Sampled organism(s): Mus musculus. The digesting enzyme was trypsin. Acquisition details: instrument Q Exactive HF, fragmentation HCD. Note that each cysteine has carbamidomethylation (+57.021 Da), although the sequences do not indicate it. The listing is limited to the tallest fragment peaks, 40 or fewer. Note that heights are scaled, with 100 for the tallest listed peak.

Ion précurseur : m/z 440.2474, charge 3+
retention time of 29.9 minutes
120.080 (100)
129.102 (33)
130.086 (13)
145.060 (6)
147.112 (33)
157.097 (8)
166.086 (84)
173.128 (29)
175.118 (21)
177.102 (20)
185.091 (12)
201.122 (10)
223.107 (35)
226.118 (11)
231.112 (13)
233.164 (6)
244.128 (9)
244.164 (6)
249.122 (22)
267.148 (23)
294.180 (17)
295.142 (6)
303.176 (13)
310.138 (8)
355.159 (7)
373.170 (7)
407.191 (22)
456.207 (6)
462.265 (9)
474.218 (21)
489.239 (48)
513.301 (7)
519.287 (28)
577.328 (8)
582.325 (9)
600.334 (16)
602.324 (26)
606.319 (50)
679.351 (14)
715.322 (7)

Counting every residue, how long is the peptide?
The peptide is 13 residues long.

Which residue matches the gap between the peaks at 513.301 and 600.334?
A difference of 87.033 is observed; it matches serine (S), residue mass 87.032.

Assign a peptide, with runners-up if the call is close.
KEVGVSISGSTVR (99%)

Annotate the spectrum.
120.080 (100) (unknown)
129.102 (33) (unknown)
130.086 (13) (unknown)
145.060 (6) (unknown)
147.112 (33) (unknown)
157.097 (8) (unknown)
166.086 (84) (unknown)
173.128 (29) (unknown)
175.118 (21) (y1)
177.102 (20) (unknown)
185.091 (12) (unknown)
201.122 (10) (unknown)
223.107 (35) (unknown)
226.118 (11) (unknown)
231.112 (13) (unknown)
233.164 (6) (unknown)
244.128 (9) (unknown)
244.164 (6) (unknown)
249.122 (22) (unknown)
267.148 (23) (unknown)
294.180 (17) (unknown)
295.142 (6) (unknown)
303.176 (13) (unknown)
310.138 (8) (unknown)
355.159 (7) (unknown)
373.170 (7) (unknown)
407.191 (22) (unknown)
456.207 (6) (unknown)
462.265 (9) (y4)
474.218 (21) (unknown)
489.239 (48) (unknown)
513.301 (7) (b5)
519.287 (28) (y5)
577.328 (8) (unknown)
582.325 (9) (b6-H2O)
600.334 (16) (b6)
602.324 (26) (unknown)
606.319 (50) (y6)
679.351 (14) (unknown)
715.322 (7) (unknown)

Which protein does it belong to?
Titin (Ttn, A2ASS6), residues 903 to 915.

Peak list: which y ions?
y1, y4, y5 and y6.

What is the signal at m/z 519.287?
You are looking at y5 at m/z 519.287, which corresponds to the last 5 residues (GSTVR), charge 1+.